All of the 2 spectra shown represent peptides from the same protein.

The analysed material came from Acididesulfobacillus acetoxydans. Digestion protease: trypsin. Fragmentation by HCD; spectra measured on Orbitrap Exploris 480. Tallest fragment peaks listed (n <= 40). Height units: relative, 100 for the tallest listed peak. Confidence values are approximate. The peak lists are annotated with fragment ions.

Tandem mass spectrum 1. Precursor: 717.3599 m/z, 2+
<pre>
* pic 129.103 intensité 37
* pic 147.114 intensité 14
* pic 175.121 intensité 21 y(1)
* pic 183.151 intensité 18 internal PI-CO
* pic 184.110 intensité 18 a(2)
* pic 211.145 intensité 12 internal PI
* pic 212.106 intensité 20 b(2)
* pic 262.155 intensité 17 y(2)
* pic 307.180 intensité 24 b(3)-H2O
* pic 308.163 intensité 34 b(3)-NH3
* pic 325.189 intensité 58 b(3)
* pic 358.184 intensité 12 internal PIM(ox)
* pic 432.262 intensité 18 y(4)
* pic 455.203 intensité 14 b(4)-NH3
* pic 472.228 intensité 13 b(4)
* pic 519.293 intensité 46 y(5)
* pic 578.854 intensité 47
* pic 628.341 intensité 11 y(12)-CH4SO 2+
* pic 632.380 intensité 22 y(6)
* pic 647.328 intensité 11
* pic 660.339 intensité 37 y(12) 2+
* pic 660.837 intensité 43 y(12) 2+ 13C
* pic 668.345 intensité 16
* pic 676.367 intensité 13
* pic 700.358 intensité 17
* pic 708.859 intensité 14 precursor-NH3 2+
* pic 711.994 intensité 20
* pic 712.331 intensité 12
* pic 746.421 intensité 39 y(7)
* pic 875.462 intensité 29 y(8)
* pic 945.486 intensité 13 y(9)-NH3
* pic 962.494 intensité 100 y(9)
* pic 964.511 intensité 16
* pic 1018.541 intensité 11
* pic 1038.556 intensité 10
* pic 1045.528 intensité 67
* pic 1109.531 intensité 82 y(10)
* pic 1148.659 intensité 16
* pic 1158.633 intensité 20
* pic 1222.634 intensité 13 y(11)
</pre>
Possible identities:
#1 NPIM(ox)SENISGLSR, 0.99

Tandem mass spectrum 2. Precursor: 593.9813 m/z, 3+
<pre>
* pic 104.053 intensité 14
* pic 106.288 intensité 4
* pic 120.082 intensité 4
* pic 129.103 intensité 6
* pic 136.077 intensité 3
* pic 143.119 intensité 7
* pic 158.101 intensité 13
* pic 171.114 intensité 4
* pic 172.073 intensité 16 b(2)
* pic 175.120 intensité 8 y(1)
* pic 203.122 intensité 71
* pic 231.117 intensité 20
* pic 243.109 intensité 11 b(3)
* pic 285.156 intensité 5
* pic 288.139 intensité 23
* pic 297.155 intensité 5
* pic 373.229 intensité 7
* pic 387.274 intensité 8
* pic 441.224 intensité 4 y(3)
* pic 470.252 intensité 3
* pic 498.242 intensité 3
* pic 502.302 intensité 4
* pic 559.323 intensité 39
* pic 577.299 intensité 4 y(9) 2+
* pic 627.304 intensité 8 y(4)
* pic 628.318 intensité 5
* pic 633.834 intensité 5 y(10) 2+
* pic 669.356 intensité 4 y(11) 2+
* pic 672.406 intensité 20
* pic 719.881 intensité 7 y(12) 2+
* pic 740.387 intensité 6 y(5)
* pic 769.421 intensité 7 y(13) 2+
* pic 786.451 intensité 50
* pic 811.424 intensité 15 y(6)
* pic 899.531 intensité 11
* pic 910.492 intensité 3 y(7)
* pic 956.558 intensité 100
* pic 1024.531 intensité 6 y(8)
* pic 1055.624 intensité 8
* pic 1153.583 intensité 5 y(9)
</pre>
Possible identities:
#1 GNAVTALENVALWHER, 0.99
Probable co-eluting peptide: MVGLNLGDIVR, charge 2, m/z 593.84; its peaks: 231.12 [b(2)], 288.14 [b(3)], 387.27 [y(3)], 502.30 [y(4)], 559.32 [y(5)], 672.41 [y(6)], 786.45 [y(7)], 899.53 [y(8)], 956.56 [y(9)], 1055.62 [y(10)]

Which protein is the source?
Adenylosuccinate lyase (DEACI_1631, A0A8S0W2T4).

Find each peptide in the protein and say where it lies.
NPIMSENISGLSR (270-282), GNAVTALENVALWHER (286-301).

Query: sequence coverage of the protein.
In residues: 29 of 432, or 7%.